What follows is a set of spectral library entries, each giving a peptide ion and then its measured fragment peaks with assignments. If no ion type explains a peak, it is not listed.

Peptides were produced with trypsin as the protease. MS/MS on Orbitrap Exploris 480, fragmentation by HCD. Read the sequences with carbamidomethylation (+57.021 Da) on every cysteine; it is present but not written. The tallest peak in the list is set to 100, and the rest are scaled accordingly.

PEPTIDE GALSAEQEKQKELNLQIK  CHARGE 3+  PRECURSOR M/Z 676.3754
101.071,"18.4" a2
129.066,"12.6" b2
129.102,"23.7" y1-H2O
130.086,"6.0" y1-NH3
147.113,"17.5" y1
157.133,"12.1" internal AL-CO
185.129,"6.9" internal AL
201.123,"11.0" internal LS
242.150,"18.0" b3
260.197,"7.1" y2
329.183,"7.8" b4
595.995,"16.6" y15+++
621.385,"6.1" y10++
633.690,"21.9" y16+++
657.374,"3.9" y17+++
670.376,"5.3" p-H2O+++
685.903,"3.8" y11++
728.467,"6.8" y6
741.422,"6.4" y12-NH3++
749.931,"10.1" y12++
763.894,"3.9" b14++
764.397,"5.2" b14++ iso1
805.449,"5.7" y13-H2O++
814.454,"21.0" y13++
820.434,"8.3" b15++
841.468,"4.9" y14-NH3++
849.973,"37.9" y14++
884.977,"13.1" y15-NH3++
893.490,"100.0" y15++
941.017,"4.0" b17++
950.030,"23.1" y16++
985.610,"6.0" y8
Confidence: 99%